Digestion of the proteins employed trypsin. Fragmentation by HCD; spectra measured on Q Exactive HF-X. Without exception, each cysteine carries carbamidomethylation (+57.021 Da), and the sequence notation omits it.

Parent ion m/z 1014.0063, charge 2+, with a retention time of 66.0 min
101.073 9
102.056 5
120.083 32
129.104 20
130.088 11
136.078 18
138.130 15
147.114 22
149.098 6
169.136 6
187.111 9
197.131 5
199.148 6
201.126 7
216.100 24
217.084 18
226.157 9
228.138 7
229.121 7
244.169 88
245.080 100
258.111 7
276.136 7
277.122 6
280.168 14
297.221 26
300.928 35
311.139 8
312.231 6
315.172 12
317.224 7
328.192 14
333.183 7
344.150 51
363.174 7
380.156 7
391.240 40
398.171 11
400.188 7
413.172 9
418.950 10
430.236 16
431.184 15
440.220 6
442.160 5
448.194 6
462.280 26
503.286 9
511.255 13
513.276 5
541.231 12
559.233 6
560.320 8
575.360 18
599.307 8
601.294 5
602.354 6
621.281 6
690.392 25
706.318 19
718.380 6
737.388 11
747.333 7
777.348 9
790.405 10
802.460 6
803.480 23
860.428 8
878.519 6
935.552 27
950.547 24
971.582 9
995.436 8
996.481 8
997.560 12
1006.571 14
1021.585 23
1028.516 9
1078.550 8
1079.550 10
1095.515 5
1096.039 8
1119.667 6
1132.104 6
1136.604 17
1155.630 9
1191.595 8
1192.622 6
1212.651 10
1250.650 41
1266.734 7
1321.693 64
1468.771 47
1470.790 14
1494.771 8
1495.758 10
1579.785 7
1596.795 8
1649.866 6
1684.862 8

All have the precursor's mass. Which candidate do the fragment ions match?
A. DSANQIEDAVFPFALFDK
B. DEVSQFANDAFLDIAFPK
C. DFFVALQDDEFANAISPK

Answer: B (DEVSQFANDAFLDIAFPK). Ion matches (b and y): 1 for A, 19 for B and 2 for C.

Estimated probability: 99%
Fragment assignments:
101.073 → imm. Q
102.056 → imm. E
120.083 → imm. F
129.104 → y1-H2O
130.088 → y1-NH3
147.114 → y1
187.111 → int. VS
201.126 → int. EV-CO
216.100 → int. SQ
217.084 → a2
226.157 → y2-H2O
229.121 → int. EV
244.169 → y2
245.080 → b2
276.136 → int. QF
315.172 → int. VSQ
344.150 → b3
363.174 → int. SQF
391.240 → y3
413.172 → b4-H2O
431.184 → b4
462.280 → y4
541.231 → b5-H2O
559.233 → b5
575.360 → y5
690.392 → y6
706.318 → b6
777.348 → b7
790.405 → y14-NH3^2
803.480 → y7
950.547 → y8
1021.585 → y9
1136.604 → y10
1250.650 → y11
1321.693 → y12
1468.771 → y13
1579.785 → y14-NH3
Probable second peptide in the scan: EAGASLYSLQEMYQGFFLAPHVVGEAVK, 3+, precursor 1014.52. Ions: b3 258.111, y3 317.224, y5 503.286, y6 602.354, y11 1119.667, y12 1266.734